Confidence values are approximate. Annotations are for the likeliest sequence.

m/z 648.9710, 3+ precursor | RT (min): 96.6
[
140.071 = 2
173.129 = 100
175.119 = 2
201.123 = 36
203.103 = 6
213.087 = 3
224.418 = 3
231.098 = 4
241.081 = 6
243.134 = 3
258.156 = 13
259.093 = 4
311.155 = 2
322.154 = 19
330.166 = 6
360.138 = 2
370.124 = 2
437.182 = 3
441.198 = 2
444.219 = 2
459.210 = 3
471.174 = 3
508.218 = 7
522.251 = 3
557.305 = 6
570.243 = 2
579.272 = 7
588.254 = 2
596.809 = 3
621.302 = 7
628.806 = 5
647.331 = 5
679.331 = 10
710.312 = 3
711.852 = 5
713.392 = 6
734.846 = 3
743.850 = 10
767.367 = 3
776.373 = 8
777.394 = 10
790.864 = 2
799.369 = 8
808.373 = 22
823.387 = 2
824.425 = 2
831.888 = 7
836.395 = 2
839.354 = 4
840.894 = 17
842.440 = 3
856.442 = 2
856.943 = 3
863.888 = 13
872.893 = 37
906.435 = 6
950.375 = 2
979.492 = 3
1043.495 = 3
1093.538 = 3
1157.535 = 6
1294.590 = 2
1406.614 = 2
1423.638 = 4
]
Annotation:
175.119  y1
322.154  y2
437.182  y3
508.218  y4
621.302  y5
311.155  y5(2+)
777.394  y7
906.435  y8
1043.495  y9
522.251  y9(2+)
1157.535  y10
579.272  y10(2+)
628.806  y11(2+)
679.331  y12(2+)
743.850  y13(2+)
808.373  y14(2+)
872.893  y15(2+)
201.123  b2
330.166  b3
459.210  b4
588.254  b5
258.156  y2-CH4SO
444.219  y4-CH4SO
557.305  y5-CH4SO
713.392  y7-CH4SO
842.440  y8-CH4SO
979.492  y9-CH4SO
1093.538  y10-CH4SO
596.809  y11-CH4SO(2+)
647.331  y12-CH4SO(2+)
711.852  y13-CH4SO(2+)
734.846  y13-H2O(2+)
776.373  y14-CH4SO(2+)
799.369  y14-H2O(2+)
840.894  y15-CH4SO(2+)
863.888  y15-H2O(2+)
441.198  b4-H2O
570.243  b5-H2O
173.129  a2
203.103  int(ET-CO)
213.087  int(ET-H2O)
231.098  int(ET)
241.081  int(EE-H2O)
243.134  int(LE)
259.093  int(EE)
360.138  int(EET)
Candidates:
#1 SLEEETVNHEGVLADM(ox)R, probability 99%
Elemental formula: C79H129N23O32S | Monoisotopic mass: 1943.8895 Da | Mass error: +0.9 ppm | Share of listed intensity explained: 90% | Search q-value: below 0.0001

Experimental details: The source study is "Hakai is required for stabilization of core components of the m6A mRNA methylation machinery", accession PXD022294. The sample was obtained from Drosophila melanogaster. Experimental condition: strain: S2R+; material: cells; genotype: control knockdown (lacZ dsRNA). Enzyme: trypsin. The peptide ions were fragmented by HCD; the mass spectrometer was Q Exactive Plus.